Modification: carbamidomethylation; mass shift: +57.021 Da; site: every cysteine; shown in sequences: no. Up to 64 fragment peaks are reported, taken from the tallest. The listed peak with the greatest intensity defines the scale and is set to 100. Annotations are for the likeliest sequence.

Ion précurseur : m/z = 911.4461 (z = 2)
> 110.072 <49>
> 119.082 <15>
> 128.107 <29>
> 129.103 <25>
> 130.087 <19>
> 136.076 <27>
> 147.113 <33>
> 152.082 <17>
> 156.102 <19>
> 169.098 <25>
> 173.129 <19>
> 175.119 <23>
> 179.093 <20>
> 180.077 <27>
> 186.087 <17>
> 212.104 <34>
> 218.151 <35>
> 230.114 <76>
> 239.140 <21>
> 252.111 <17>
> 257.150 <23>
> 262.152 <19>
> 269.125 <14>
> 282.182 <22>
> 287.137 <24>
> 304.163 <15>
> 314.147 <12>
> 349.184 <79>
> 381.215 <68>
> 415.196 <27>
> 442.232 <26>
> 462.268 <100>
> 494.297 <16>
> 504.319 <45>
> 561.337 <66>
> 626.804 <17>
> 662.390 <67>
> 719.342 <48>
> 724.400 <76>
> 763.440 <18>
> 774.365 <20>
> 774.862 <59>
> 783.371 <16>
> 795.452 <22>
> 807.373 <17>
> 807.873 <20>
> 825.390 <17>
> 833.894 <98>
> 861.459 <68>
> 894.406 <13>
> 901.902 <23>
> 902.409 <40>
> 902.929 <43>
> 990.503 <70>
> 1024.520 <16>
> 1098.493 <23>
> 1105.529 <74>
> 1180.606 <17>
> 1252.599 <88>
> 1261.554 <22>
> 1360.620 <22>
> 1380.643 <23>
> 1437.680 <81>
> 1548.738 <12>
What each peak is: y4 462.27; y14++ 833.89; y10 1252.60; y12 1437.68; y3 349.18; y6 724.40; internal-TQ 230.11; y9 1105.53; y8 990.50; y7 861.46; y5 561.34; y13-NH3++ 774.86; imm. H 110.07; y12++ 719.34; prec-NH3++ 902.93; internal-TQ-H2O 212.10; a1 128.11; internal-TQGQ 415.20; imm. Y 136.08; b4 442.23; internal-TQG 287.14; y1 175.12; b9 1098.49; b2 257.15; b11 1360.62; b10 1261.55; b2-H2O 239.14; y13-H2O++ 774.37; b1 156.10; y2 262.15; y10++ 626.80; y14-NH3++ 825.39; internal-QG 186.09; y13++ 783.37; internal-TQG-H2O 269.13; internal-QGQ 314.15
Suggested sequence: (ac)-ITQGQFDEHYVLSSR (prob. 99%)
Modifications: acetylation on the N-terminus
Theoretical neutral mass: 1820.8693 Da
Source protein: Creatine kinase S-type, mitochondrial (CKMT2, P17540)
Location: 150-164
Observed mass: 1820.878 Da

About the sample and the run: The sample derives from Homo sapiens. Protease used: trypsin. The fragments were produced by HCD.